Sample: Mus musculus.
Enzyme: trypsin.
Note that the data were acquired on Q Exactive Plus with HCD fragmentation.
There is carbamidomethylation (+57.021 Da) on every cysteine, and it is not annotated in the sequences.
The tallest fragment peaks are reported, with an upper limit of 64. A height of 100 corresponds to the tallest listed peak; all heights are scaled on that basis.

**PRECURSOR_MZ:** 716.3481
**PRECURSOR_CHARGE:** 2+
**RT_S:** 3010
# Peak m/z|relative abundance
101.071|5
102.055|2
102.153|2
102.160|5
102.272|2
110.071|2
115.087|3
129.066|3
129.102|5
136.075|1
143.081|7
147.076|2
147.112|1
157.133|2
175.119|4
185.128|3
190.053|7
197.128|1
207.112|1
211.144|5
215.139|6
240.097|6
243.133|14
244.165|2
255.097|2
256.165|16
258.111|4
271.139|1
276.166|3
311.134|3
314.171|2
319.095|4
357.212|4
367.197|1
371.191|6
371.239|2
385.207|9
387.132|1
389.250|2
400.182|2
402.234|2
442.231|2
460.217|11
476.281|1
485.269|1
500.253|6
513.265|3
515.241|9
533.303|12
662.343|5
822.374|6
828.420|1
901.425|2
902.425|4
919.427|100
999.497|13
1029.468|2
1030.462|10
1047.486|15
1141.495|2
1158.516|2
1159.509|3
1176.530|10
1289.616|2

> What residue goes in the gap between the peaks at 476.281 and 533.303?
The interval measures 57.022 and matches glycine (G), residue mass 57.021.

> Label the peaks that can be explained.
175.119 y1; 276.166 y2; 389.250 y3; 476.281 y4; 533.303 y5; 662.343 y6; 822.374 y7; 919.427 y8; 460.217 y8++; 1047.486 y9; 1176.530 y10; 1289.616 y11; 143.081 b2; 256.165 b3; 385.207 b4; 513.265 b5; 371.239 y3-H2O; 901.425 y8-H2O; 1029.468 y9-H2O; 1030.462 y9-NH3; 515.241 y9-H2O++; 1158.516 y10-H2O; 1159.509 y10-NH3; 367.197 b4-H2O; 115.087 a2; 357.212 a4; 485.269 a5; 157.133 int. AL-CO; 185.128 int. AL; 197.128 int. LT-H2O; 215.139 int. LT; 243.133 int. LE; 314.171 int. ALE; 371.191 int. LEQ; 387.132 int. PCE; 442.231 int. ALEQ; 101.071 immonium Q; 102.055 immonium E

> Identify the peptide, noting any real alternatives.
1. AALEQPCEGSLTR: 99%

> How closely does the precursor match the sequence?
From the calculated m/z, 716.3485, an error of -0.5 ppm follows.

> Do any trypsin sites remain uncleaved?
There are none.

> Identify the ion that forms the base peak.
You are looking at y8 at m/z 919.427, which corresponds to the last 8 residues (PCEGSLTR), charge 1+.